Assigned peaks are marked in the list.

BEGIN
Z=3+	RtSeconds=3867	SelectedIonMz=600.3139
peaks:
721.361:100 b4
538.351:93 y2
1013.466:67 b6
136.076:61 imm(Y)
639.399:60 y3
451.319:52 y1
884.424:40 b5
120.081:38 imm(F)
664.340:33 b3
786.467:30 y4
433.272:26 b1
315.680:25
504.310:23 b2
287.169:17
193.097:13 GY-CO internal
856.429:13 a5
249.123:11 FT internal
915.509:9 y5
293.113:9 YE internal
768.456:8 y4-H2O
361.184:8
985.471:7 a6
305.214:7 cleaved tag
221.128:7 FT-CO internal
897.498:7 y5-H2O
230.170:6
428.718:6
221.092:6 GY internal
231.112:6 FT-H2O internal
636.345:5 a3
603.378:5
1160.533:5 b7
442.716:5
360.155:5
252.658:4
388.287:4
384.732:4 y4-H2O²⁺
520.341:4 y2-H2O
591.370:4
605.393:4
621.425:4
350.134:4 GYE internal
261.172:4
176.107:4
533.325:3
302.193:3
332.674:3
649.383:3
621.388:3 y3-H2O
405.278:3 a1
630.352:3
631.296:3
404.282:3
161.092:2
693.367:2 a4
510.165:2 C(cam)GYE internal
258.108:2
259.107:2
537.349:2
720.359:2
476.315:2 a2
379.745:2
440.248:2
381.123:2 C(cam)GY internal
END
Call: (tmtpro)-QAC(cam)GYEFTSK(tmtpro) [99%]
PTMs: a TMTpro tag on the N-terminus, carbamidomethylation on C3 and a TMTpro tag on K10
Formula: C67[13C]14H125N15[15N]4O24S
Monoisotopic mass: 1797.9217 Da
Precursor error: -1.0 ppm
Intensity explained: 84%
Cleavages seen: 9 of 9
From protein: Cullin-2 (CUL2, Q13617)
Position in protein: 463-472
Species: Homo sapiens
Measured neutral mass: 1797.920 Da
Order not fixed by the main ion series: none

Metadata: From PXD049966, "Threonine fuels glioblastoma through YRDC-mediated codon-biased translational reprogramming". The sample was sourced from Homo sapiens. Sample details: strain: GSC456; material: glioblastoma stem cells; health: glioblastoma; fraction: 04. The digestion used trypsin. Recorded with HCD fragmentation (instrument: Orbitrap Fusion Lumos).